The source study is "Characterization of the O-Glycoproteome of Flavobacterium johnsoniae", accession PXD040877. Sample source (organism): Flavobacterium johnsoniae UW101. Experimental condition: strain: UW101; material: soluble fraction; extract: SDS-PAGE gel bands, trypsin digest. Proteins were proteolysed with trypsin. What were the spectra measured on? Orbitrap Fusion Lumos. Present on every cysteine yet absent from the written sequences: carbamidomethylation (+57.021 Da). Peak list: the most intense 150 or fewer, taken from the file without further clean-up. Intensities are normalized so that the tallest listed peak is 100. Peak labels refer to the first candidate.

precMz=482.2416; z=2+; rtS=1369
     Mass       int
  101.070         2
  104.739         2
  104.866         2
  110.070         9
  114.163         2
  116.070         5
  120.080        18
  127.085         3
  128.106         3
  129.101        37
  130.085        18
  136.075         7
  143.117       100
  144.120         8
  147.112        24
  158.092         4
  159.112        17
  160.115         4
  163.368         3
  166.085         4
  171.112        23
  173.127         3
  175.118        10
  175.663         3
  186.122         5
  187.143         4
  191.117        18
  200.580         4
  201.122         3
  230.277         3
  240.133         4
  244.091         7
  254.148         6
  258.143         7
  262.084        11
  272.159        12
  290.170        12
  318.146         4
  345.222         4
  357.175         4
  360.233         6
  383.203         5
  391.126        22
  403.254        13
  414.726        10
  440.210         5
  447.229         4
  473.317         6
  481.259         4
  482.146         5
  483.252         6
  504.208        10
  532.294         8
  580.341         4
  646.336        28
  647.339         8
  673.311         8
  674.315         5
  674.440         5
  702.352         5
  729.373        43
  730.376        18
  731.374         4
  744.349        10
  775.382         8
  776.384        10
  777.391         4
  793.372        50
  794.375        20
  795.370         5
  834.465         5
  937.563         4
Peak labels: 147.112 = y1 +K, 290.170 = y2 +E(me), 403.254 = y3 +L, 532.294 = y4 +E, 646.336 = y5 +N, 793.372 = y6 +M(ox), 171.112 = b2 +AV, 318.146 = b3 +M(ox), 129.101 = y1-H2O, 130.085 = y1-NH3, 272.159 = y2-H2O, 729.373 = y6-CH4SO, 254.148 = b3-CH4SO, 143.117 = a2, 244.091 = NE internal, 262.084 = M(ox)N internal, 357.175 = NEL internal, 391.126 = M(ox)NE internal, 504.208 = M(ox)NEL internal, 144.120 = a2 iso1, 647.339 = y5 iso1, 730.376 = y6-CH4SO iso1, 731.374 = y6-CH4SO iso2, 794.375 = y6 iso1
Proposed peptides:
#1 AVM(ox)NELE(me)K - 90%
Modified residues: oxidation on M3 and methylation on E7 | Formula: C40H70N10O15S | Precursor mass error: -5.8 ppm | Bonds covered: 6 of 7 | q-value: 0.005 | Protein match: ATPase AAA-2 domain protein (Fjoh_2583, A5FGR7) | Measured neutral mass: 962.469 Da | Order not fixed by the main ion series: A1-V2